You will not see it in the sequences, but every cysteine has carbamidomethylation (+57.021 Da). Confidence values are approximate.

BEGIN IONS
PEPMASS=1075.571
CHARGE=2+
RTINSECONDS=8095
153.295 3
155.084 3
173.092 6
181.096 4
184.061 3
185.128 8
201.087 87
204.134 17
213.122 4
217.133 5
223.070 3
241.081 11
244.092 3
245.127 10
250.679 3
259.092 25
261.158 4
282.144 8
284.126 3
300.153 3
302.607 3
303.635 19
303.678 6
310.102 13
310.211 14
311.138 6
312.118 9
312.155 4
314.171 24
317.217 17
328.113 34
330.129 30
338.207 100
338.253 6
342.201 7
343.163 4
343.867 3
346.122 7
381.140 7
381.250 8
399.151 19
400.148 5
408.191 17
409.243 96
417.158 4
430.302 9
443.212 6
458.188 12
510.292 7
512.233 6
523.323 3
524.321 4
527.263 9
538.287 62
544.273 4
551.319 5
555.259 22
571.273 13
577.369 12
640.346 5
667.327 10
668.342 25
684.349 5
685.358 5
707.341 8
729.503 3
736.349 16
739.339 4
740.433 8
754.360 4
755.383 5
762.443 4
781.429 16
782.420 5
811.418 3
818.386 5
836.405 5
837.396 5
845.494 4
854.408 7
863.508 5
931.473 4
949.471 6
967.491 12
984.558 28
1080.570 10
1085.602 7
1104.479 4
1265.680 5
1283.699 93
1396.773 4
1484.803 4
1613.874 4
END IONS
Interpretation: (pyro)-QLLAEESLPTTPFYFILGK
Match confidence: firm
Formula: C104H156N20O29 | Calculated monoisotopic mass: 2149.1347 Da | Cleavages seen: 13 of 18 | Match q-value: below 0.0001 | Source protein: WD repeat-containing protein 75 (WDR75, Q8IWA0) | Location: 683-701 | Order not shown by the fragments: Q1-L3, P9-T10, P12-F13, G18-K19
Peak labels: {"b3": 338.207, "b4": 409.243, "y11": 1283.699, "internal-AE": 201.087, "b5": 538.287, "internal-EES-H2O": 328.113, "internal-AEE": 330.129, "y8": 984.558, "internal-EE": 259.092, "internal-PFYFI": 668.342, "internal-LAE": 314.171, "internal-PFYF": 555.259, "y2": 204.134, "y3": 317.217, "internal-PFY": 408.191, "internal-PFYFIL": 781.429, "b7-H2O": 736.349, "a3": 310.211, "y5": 577.369, "internal-EE-H2O": 241.081, "b6": 667.327, "internal-PF": 245.127, "y4": 430.302, "internal-AEE-H2O": 312.118, "internal-LA": 185.128, "internal-PTT-H2O": 282.144, "y6": 740.433, "internal-PTTPFY": 707.341, "a4": 381.250, "internal-EES": 346.122, "a5": 510.292, "y9": 1085.602, "internal-FY": 311.138, "internal-AE-CO": 173.092, "internal-LAEE": 443.212, "internal-PF-CO": 217.133, "y11-H2O": 1265.680, "internal-PTTPF": 544.273, "internal-AEES": 417.158, "y12": 1396.773, "internal-FI": 261.158, "b7": 754.360, "internal-PTT": 300.153}

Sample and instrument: Species in the dataset: Caenorhabditis elegans and Homo sapiens. Proteins were digested with trypsin. MS/MS on Q Exactive HF, fragmentation by HCD.